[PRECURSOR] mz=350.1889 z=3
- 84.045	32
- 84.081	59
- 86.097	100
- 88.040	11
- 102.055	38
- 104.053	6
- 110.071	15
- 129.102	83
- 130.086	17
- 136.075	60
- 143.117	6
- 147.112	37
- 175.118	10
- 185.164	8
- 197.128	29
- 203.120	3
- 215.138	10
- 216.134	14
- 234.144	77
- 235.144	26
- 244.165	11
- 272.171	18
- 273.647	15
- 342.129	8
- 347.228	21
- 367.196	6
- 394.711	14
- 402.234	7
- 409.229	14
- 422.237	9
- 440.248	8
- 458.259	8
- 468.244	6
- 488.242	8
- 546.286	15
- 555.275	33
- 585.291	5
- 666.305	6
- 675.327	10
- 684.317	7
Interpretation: ELKSDEISK - 0.99
Calculated mass: 1047.5448 Da
Mass error: +0.1 ppm
Bonds covered: 4 of 8
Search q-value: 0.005
Taxon: Saccharomyces cerevisiae
Peak labels: Imm-E-H2O = 84.045; Imm-K-NH3 = 84.081; Imm-L/I = 86.097; Imm-D = 88.040; a1 = 102.055; y1-H2O = 129.102; y1-NH3 = 130.086; y1 = 147.112; a2 = 215.138; y2-H2O = 216.134; y2 = 234.144; y3 = 347.228; y7-H2O^2 = 394.711; b4-H2O = 440.248; b4 = 458.259; b5-H2O = 555.275; b6-H2O = 684.317

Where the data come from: Organism(s): Saccharomyces cerevisiae. Digestion protease: trypsin. Spectra were acquired on Q Exactive.